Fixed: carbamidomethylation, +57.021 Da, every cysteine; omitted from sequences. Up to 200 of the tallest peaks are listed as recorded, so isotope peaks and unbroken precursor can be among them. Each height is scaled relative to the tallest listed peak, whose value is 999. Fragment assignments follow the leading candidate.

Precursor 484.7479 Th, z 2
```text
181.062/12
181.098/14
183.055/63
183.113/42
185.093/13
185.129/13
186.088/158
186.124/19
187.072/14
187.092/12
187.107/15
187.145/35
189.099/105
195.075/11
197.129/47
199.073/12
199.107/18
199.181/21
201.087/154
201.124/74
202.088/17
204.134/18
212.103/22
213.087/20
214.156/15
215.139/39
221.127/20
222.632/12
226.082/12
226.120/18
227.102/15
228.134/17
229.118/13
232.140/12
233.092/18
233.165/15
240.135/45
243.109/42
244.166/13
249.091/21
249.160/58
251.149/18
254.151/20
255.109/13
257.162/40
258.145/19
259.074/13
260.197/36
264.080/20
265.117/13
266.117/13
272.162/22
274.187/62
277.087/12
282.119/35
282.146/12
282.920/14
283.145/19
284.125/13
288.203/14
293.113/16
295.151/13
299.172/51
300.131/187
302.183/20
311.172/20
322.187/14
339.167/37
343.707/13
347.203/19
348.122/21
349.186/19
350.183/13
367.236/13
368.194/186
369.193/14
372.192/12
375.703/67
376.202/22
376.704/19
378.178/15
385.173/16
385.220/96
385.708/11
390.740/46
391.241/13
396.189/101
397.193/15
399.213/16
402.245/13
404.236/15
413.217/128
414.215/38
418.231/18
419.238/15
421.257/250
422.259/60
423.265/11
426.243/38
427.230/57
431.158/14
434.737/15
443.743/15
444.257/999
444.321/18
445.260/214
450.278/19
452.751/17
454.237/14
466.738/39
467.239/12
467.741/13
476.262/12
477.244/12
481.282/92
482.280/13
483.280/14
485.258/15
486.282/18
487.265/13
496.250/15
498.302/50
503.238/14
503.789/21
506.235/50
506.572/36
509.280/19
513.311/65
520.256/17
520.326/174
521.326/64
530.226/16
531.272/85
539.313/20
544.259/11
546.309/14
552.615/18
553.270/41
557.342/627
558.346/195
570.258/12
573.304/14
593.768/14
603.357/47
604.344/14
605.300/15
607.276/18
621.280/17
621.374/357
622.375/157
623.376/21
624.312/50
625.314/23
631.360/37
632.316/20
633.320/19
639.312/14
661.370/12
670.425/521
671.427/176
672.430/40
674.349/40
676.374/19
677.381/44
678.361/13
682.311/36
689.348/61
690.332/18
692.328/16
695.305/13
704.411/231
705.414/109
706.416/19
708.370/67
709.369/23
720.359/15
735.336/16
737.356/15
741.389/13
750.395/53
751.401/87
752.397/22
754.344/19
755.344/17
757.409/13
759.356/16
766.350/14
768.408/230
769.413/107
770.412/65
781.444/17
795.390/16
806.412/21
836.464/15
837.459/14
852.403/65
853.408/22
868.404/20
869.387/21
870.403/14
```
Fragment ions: y2 at 274.187, y3 at 421.257, y4 at 520.326, y5 at 621.374, y6 at 768.408, b2 at 201.087, b3 at 348.122, b6 at 695.305, y2-NH3 at 257.162, y5-H2O at 603.357, y5-NH3 at 604.344, y5-H2O^2 at 302.183, y6-CH4SO at 704.411, y6-H2O at 750.395, y6-H2O^2 at 375.703, b3-CH4SO at 284.125, b4-CH4SO at 385.173, b4-H2O at 431.158, b5-H2O at 530.226, precursor-CH4SO^2 at 452.751, y6-H2O^2 13C at 376.202, y6-H2O^2 13C2 at 376.704, y3 13C at 422.259, y3 13C2 at 423.265, y4 13C at 521.326, y5 13C at 622.375, y5 13C2 at 623.376, y6-CH4SO 13C at 705.414, y6-CH4SO 13C2 at 706.416, y6 13C at 769.413, y6 13C2 at 770.412
Ranked matches:
1. AEM(ox)TVFVR, 99%
PTMs: oxidation on M3
Elemental formula: C42H69N11O13S
Monoisotopic mass: 967.4797 Da
Mass error: +1.6 ppm
Protein's organism: Homo sapiens
Neutral mass: 967.481 Da
Probable second peptide in the scan: GGGQIIPTAR (2+, m/z 485.28): b4 at 300.131, y3 at 347.203, b5 at 413.217, y4 at 444.257, y5 at 557.342, y6 at 670.425

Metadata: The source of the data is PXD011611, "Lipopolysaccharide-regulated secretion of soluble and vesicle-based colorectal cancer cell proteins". Species of origin: Homo sapiens. Conditions of this sample: health: colorectal cancer. Cleaved with trypsin. Fragment spectra were generated by HCD and measured on Q Exactive.